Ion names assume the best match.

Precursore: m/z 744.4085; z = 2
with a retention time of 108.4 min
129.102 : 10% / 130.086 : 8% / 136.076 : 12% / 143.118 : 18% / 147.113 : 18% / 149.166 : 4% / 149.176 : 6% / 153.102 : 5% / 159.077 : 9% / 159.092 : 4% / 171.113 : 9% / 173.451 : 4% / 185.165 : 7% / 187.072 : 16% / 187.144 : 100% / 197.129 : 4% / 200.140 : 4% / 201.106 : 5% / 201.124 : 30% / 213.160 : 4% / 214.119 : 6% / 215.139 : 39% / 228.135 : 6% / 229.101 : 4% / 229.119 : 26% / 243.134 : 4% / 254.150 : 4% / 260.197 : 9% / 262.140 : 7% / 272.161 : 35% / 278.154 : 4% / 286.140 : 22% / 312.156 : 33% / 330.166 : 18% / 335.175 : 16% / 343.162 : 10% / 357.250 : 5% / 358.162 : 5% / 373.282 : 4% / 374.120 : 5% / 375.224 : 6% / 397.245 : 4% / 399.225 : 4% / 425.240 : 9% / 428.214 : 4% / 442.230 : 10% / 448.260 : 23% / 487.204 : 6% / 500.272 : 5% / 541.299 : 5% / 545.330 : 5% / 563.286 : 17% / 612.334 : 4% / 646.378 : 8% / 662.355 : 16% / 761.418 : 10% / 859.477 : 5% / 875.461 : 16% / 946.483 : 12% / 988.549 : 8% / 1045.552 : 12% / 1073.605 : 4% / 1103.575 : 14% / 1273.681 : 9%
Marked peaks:
y(1)-H2O	129.102
y(1)-NH3	130.086
int. LG-CO	143.118
y(1)	147.113
int. LG	171.113
a(2)	187.144
b(2)-H2O	197.129
int. LN-CO	200.140
int. ID-CO	201.124
int. NV	214.119
b(2)	215.139
int. LN	228.135
int. ID	229.119
b(3)-H2O	254.150
b(3)	272.161
y(2)	278.154
int. GID	286.140
y(3)	335.175
int. DLN	343.162
int. LGID	399.225
int. NVVD	428.214
int. DLNV	442.230
y(4)	448.260
b(5)	500.272
y(5)	563.286
y(6)	662.355
y(7)	761.418
y(8)	875.461
y(9)	988.549
y(10)	1103.575
y(12)	1273.681
Sequence: TLGIDLNVVDIGMK
Reliability: 0.99
PTMs: none
Chemical formula: C65H114N16O21S
Explained intensity: 67%
Bond coverage: 12 of 13
Order not shown by the fragments: T1-L2

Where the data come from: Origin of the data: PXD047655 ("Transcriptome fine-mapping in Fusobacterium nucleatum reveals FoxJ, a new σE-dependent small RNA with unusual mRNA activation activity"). The material is from Fusobacterium nucleatum subsp. nucleatum ATCC 23726. Recorded for this sample: strain: ATCC 23726; material: cells; genome: NZ_CP028109.1. Proteolysis was carried out with trypsin. For these measurements the instrument was Orbitrap Fusion and fragmentation was done by HCD.